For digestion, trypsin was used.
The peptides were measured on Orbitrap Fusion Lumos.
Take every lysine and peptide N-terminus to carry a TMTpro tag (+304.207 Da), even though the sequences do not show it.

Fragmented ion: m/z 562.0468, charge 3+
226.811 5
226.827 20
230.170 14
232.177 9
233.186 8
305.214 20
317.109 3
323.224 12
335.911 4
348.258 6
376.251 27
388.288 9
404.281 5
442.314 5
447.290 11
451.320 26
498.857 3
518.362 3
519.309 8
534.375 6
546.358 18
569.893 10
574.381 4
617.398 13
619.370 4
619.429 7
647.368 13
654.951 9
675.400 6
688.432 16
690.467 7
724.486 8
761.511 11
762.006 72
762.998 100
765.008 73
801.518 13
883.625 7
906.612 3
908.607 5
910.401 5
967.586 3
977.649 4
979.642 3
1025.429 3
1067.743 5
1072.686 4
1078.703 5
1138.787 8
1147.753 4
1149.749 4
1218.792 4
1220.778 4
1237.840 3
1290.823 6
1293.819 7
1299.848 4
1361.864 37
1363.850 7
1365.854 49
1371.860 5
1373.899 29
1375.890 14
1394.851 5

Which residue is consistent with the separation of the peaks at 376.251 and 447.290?
For a gap of 71.039, the match is alanine (A), with residue mass 71.037.

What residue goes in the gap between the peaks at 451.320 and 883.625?
Subtraction gives 432.305, which matches the residue mass of lysine (K) with a TMTpro tag (432.302).

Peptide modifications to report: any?
None.

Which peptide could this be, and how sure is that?
AAVAAIKK - 0.99

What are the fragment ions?
y1 451.320
y2 883.625
y2++ 442.314
y3++ 498.857
y4 1067.743
y4++ 534.375
y5 1138.787
y5++ 569.893
y6 1237.840
y6++ 619.429
y7++ 654.951
b1 376.251
b2 447.290
b3 546.358
b4 617.398
b5 688.432
b6 801.518
a1 348.258
a3 518.362
tag ion 305.214